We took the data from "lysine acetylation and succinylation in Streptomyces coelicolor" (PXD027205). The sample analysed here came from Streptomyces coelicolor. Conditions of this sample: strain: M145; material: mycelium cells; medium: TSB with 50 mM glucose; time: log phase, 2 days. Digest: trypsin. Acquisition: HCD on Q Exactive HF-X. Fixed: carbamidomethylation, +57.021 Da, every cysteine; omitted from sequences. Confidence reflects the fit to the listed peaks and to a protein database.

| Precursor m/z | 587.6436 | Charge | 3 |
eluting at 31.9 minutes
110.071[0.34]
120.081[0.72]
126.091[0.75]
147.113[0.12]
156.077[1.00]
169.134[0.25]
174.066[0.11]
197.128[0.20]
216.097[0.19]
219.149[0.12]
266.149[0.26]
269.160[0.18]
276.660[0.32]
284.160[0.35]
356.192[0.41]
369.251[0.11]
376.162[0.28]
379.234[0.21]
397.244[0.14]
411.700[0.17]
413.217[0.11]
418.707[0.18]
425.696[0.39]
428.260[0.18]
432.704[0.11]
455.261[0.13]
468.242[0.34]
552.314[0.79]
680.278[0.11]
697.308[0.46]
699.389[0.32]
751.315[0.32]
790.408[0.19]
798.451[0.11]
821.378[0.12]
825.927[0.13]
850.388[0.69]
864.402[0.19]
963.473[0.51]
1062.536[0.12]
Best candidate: VPAHCDK[Acetyl]IVFPVSIH, 0.99
Mods: acetylation on K7; Molecular formula: C81H125N21O21S; Explained intensity: 69%; Cleavages seen: 10 of 14; Source protein: TerD domain-containing protein (SCO2367, Q9KY23); Position in protein: 97-111; Species: Streptomyces coelicolor; Precursor neutral mass: 1759.909 Da; Residues whose order the peaks leave open: V1-P2, A3-D6
Peaks accounted for: [(110.071, "immonium H"), (120.081, "immonium F"), (126.091, "immonium K(ac)-NH3"), (156.077, "y1"), (169.134, "a2"), (197.128, "b2"), (266.149, "PVS-H2O internal"), (269.160, "y2"), (276.660, "y5++"), (284.160, "PVS internal"), (356.192, "y3"), (397.244, "PVSI internal"), (425.696, "b7++"), (455.261, "y4"), (552.314, "y5"), (680.278, "b6"), (751.315, "PAHCDK[Acetyl] internal"), (798.451, "y7"), (850.388, "b7"), (963.473, "b8"), (1062.536, "b9")]